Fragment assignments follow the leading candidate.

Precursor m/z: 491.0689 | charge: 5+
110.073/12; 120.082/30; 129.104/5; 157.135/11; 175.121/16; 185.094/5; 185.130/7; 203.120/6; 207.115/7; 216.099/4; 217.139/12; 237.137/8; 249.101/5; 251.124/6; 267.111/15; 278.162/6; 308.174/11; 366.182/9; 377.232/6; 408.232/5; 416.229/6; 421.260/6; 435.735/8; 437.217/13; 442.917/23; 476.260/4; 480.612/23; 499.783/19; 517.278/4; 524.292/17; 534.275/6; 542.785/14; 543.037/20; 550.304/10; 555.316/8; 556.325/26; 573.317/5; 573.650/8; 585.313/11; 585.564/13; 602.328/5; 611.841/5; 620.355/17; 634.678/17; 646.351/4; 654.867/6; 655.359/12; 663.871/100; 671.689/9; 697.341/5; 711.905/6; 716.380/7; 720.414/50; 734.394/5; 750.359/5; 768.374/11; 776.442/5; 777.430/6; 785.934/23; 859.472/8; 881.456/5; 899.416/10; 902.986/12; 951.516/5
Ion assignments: y1 +R (175.121); y4 +RSH (555.316); y4++ (278.162); y7++ +ISD (435.735); y8++ +K (499.783); y9++ +L (556.325); y10++ +Q (620.355); y11++ +S (663.871); y11+++ (442.917); y12++ +I (720.414); y12+++ (480.612); y13++ +M (785.934); y13+++ (524.292); y14++ +F (859.472); y14+++ (573.317); y15++ +S (902.986); y15+++ (602.328); y16++ +P (951.516); y16+++ (634.678); b2 +IA (185.130); b4 +VH (421.260); b5 +E (550.304); b7 +PS (734.394); b8 +F (881.456); y10-NH3++ (611.841); y11-H2O++ (654.867); y11-NH3++ (655.359); y12-NH3++ (711.905); b7-H2O (716.380); a2 (157.135); int PS (185.094); int SQ (216.099); int VH (237.137); int HE-H2O (249.101); int HE (267.111); int AVH (308.174); int VHE (366.182); int AVHE (437.217); immonium H (110.073); immonium F (120.082); y14+++ M+1 (573.650)
Potential peptides:
- IAVHEPSFMISQLKISDRSHR: 0.99
Elemental formula: C107H175N33O31S | Precursor error: +9.3 ppm | Intensity explained: 77% | Cleavages seen: 14 of 20 | Species: Homo sapiens | Measured neutral mass: 2450.308 Da | Residues the ladder does not order: I1-A2, V3-H4, I15-D17, R18-H20

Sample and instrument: The biological material was derived from Homo sapiens. The digestion used trypsin. MS2 fragmentation method: HCD.